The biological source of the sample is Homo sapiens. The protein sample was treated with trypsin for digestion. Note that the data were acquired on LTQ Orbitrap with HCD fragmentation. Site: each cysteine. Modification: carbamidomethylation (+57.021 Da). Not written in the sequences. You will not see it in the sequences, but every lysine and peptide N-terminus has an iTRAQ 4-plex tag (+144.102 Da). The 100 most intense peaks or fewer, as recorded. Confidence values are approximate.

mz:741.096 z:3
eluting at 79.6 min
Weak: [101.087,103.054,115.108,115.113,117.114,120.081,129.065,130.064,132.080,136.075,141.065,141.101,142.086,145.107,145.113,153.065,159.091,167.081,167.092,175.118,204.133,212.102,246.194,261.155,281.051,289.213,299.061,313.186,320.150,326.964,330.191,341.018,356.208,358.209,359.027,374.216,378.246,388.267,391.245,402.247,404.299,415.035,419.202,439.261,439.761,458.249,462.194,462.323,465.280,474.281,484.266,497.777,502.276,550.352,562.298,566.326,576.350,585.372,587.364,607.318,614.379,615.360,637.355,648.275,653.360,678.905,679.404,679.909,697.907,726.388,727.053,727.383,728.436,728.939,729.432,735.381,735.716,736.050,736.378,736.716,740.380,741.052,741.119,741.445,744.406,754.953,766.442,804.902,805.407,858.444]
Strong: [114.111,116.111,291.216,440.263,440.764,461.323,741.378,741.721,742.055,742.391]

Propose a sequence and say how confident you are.
- IIVDELKQEVISTSSK - 90%

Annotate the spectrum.
114.11 -> tag reporter, 115.11 -> tag reporter, 115.11 -> tag reporter, 116.11 -> tag reporter, 117.11 -> tag reporter, 291.22 -> y1, 378.25 -> y2, 465.28 -> y3, 497.78 -> y8++, 550.35 -> b7++, 566.33 -> y4, 585.37 -> b4, 614.38 -> b8++, 653.36 -> y5, 678.91 -> b9++, 679.40 -> b9++ isotope, 679.91 -> b9++ 2nd isotope, 697.91 -> y10++, 728.44 -> b10++, 728.94 -> b10++ isotope, 766.44 -> y6

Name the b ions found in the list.
b4, b7, b8, b9 and b10.

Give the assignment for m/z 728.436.
That's b10++ at m/z 728.436, in other words the first 10 residues (IIVDELKQEV), charge 2+.

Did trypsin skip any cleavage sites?
Yes; the enzyme missed 1, after K7.

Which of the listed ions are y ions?
y1, y2, y3, y4, y5, y6, y8 and y10.